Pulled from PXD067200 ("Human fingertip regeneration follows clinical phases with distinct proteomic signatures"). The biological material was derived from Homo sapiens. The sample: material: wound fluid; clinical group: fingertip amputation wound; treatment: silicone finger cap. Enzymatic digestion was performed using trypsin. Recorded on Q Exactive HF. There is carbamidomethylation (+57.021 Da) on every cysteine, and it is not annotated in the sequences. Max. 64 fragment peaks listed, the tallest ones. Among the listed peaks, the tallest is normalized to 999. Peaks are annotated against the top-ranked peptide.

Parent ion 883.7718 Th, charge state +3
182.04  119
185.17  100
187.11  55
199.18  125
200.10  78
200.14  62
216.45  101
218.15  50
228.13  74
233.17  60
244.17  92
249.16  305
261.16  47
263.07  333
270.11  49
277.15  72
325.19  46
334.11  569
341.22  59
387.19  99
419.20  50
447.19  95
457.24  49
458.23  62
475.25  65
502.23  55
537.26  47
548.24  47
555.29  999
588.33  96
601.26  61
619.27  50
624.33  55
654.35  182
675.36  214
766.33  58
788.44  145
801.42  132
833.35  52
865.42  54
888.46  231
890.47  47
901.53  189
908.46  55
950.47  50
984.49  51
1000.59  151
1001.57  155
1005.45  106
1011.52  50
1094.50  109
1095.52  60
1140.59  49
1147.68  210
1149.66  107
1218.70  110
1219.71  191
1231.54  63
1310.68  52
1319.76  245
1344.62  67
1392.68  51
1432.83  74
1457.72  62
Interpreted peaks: 387.19 is y3 +PDR, 458.23 is y4 +A, 555.29 is y5 +P, 654.35 is y6 +V, 801.42 is y7 +F, 888.46 is y8 +S, 1392.68 is y12, 277.15 is b2 +LY, 865.42 is b7, 984.49 is y18-NH3++, 249.16 is a2, 502.23 is internal-SDWL
Peptide candidates:
- LYSDWLSVGHVDEFLSFVPAPDR 0.90
Modifications: none
Source protein: Protein-arginine deiminase type-4 (PADI4, Q9UM07)
Precursor neutral mass: 2648.294 Da
Order not shown by the fragments: L1-Y2, S3-S7, V8-V11, D12-L15, P21-R23
Likely also present: DM(+15.99)ALTAFVLISLQEAK (2+, m/z 883.47): 218.15 is y2, 263.07 is b2, 334.11 is b3, 447.19 is b4, 475.25 is y4, 548.24 is b5, 588.33 is y5, 619.27 is b6, 675.36 is y6, 901.53 is y8, 1218.70 is y11, 1319.76 is y12, 1432.83 is y13